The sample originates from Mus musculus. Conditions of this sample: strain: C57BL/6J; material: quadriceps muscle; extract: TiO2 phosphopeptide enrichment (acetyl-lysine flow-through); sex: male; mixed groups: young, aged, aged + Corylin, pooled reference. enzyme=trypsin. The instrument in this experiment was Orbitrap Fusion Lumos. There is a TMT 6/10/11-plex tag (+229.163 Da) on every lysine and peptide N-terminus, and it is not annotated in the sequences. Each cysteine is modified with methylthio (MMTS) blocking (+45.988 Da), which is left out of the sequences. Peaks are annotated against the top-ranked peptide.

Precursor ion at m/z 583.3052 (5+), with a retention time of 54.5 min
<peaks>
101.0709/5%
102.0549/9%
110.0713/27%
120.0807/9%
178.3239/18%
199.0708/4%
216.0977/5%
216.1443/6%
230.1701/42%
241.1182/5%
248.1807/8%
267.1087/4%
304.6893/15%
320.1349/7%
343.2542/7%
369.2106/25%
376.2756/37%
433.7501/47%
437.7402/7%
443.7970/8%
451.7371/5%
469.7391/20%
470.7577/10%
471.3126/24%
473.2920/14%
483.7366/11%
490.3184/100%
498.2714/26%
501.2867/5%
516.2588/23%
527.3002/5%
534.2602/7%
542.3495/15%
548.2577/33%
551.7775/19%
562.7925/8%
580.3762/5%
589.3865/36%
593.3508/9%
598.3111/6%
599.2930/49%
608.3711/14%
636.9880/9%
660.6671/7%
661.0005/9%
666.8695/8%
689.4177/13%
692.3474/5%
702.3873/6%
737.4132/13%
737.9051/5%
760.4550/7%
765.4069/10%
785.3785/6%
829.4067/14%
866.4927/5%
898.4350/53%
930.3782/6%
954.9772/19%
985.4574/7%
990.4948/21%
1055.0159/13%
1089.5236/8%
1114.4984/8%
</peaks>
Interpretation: unassigned
Observed mass: 2911.490 Da